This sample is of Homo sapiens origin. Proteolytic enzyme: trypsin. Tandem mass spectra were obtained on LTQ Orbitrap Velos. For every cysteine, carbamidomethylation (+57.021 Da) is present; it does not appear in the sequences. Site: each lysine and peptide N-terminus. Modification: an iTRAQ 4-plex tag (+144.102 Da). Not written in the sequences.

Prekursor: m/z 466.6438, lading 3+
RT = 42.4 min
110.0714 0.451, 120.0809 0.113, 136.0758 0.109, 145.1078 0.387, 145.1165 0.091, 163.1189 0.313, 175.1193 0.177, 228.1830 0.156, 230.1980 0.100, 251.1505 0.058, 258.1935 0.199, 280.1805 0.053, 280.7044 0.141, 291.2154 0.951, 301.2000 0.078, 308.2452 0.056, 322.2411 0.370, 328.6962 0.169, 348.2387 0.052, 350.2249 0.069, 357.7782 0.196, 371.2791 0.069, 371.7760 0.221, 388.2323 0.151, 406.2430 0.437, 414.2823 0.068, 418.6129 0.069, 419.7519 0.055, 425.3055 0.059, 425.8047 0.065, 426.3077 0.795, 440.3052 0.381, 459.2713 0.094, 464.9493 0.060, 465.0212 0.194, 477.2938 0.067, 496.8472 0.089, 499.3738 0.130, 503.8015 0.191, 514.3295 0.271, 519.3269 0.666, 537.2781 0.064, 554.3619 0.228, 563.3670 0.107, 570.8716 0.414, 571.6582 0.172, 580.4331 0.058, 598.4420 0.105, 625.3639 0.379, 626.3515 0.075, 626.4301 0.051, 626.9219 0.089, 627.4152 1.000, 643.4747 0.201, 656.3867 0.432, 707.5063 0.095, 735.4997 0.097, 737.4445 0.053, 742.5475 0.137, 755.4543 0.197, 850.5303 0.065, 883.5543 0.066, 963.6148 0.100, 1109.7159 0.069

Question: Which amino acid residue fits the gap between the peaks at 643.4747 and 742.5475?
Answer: The spacing comes out at 99.0728. That corresponds to valine (V), residue mass 99.0684.

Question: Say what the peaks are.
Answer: 110.07 Imm-H, 145.11 tag ion, 230.20 a1, 251.15 internal HL, 258.19 b1, 291.22 y1, 322.24 b3(2+), 328.70 y4(2+), 371.28 b2, 371.78 b4(2+), 388.23 y2-H2O, 406.24 y2, 440.31 b5(2+), 496.85 b6(2+), 514.33 y6(2+), 519.33 y3, 554.36 b7(2+), 570.87 y7(2+), 643.47 b3, 656.39 y4, 737.44 y5-H2O, 742.55 b4, 755.45 y5

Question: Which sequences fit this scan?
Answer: LIKVHLDK
Assignment confidence: 99%

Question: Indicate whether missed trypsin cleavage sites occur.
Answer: 1 found, after K3.

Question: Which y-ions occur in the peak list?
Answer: y1, y2, y3, y4, y5, y6 and y7.

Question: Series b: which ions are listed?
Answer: b1, b2, b3, b4, b5, b6 and b7.